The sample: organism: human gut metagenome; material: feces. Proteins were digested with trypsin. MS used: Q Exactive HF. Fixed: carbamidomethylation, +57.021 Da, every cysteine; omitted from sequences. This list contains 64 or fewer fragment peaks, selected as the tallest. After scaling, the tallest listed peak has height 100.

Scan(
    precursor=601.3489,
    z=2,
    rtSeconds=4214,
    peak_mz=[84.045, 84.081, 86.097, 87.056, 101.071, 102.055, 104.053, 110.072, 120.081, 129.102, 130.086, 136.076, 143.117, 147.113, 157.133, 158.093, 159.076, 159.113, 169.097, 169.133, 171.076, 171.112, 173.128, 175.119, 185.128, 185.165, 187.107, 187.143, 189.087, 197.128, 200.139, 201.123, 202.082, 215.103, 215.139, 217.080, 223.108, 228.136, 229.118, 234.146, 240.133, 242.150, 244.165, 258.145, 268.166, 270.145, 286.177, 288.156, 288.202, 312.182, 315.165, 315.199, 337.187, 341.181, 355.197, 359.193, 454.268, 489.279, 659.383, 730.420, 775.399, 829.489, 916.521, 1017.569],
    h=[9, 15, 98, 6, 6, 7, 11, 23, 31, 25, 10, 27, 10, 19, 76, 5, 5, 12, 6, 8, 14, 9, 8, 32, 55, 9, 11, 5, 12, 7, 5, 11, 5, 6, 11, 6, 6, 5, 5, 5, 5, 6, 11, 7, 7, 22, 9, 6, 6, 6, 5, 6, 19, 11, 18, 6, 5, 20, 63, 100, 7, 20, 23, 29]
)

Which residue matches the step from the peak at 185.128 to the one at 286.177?
Subtraction gives 101.049, which matches the residue mass of threonine (T) (101.048).

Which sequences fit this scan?
1. AITSVAGISNLR (confidence 99%)

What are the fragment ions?
m/z 86.10: L/I immonium
m/z 87.06: N immonium
m/z 143.12: VA-CO internal
m/z 157.13: a2
m/z 158.09: y1-NH3
m/z 159.11: SV-CO internal
m/z 169.10: SV-H2O internal
m/z 171.08: TS-H2O internal
m/z 171.11: VA internal
m/z 173.13: IS-CO internal
m/z 175.12: y1
m/z 185.13: b2
m/z 187.11: SV internal
m/z 187.14: IT-CO internal
m/z 189.09: TS internal
m/z 197.13: IT-H2O internal
m/z 200.14: NL-CO internal
m/z 201.12: IS internal
m/z 202.08: SN internal
m/z 215.14: IT internal
m/z 228.14: NL internal
m/z 240.13: SVA-H2O internal
m/z 242.15: AGI internal
m/z 258.15: SVA internal
m/z 268.17: b3-H2O
m/z 270.15: TSV-H2O internal
m/z 286.18: b3
m/z 288.16: TSV internal
m/z 288.20: y2
m/z 315.17: ISN internal
m/z 355.20: b4-H2O
m/z 359.19: TSVA internal
m/z 454.27: b5-H2O
m/z 489.28: y4
m/z 659.38: y6
m/z 730.42: y7
m/z 829.49: y8
m/z 916.52: y9
m/z 1017.57: y10

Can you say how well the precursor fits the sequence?
The m/z should be 601.3486 in theory, so the error is +0.5 ppm.

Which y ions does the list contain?
y1, y2, y4, y6, y7, y8, y9 and y10.

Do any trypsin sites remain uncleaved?
Zero.

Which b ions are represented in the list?
b2 and b3.